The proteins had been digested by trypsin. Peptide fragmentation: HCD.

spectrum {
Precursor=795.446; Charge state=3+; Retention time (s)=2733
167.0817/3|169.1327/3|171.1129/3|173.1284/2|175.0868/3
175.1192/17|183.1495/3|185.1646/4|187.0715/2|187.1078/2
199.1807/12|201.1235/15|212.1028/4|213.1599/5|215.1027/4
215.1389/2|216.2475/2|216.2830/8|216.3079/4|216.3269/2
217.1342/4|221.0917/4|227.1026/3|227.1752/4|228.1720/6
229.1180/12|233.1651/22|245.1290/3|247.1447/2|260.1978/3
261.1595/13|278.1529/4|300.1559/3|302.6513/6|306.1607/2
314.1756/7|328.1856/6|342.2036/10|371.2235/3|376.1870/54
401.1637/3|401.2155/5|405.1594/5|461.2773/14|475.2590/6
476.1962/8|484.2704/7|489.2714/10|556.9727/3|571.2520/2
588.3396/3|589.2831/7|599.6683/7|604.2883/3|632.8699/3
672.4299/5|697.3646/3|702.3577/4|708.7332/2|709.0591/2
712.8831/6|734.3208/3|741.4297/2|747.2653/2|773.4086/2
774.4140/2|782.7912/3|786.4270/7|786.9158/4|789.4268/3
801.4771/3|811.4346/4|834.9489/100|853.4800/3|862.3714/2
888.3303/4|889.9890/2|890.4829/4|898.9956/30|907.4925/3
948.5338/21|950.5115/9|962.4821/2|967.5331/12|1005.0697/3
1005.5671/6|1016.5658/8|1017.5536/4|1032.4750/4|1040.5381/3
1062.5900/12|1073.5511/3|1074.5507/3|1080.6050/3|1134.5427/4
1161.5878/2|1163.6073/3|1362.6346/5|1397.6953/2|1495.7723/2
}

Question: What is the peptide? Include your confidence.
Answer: FLDIVKPFC(+57.02)AILPEIARPER - very strong

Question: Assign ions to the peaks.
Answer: 175.1192 y1 | 185.1646 internal IV-CO | 199.1807 internal IL-CO | 201.1235 internal LD-CO | 213.1599 internal IV | 217.1342 internal PF-CO | 227.1026 internal PE | 227.1752 internal IL | 228.1720 internal VK | 229.1180 internal LD | 233.1651 a2 | 245.1290 internal PF | 261.1595 b2 | 328.1856 internal DIV | 342.2036 internal LDI | 371.2235 y6++ | 376.1870 b3 | 401.2155 y3 | 405.1594 internal PFC(+57.02) | 461.2773 a4 | 475.2590 y8-H2O++ | 476.1962 internal PFC(+57.02)A | 484.2704 y8++ | 489.2714 b4 | 588.3396 b5 | 589.2831 internal PFC(+57.02)AI | 632.8699 y11++ | 712.8831 y12++ | 741.4297 y6 | 786.4270 y13++ | 834.9489 y14++ | 889.9890 y15-H2O++ | 890.4829 y15-NH3++ | 898.9956 y15++ | 948.5338 y16++ | 950.5115 y8-NH3 | 967.5331 y8 | 1005.0697 y17++ | 1005.5671 y17++ isotope | 1062.5900 y18++ | 1080.6050 y9

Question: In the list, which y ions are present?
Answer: y1, y3, y6, y8, y9, y11, y12, y13, y14, y15, y16, y17 and y18.

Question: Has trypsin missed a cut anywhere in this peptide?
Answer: No.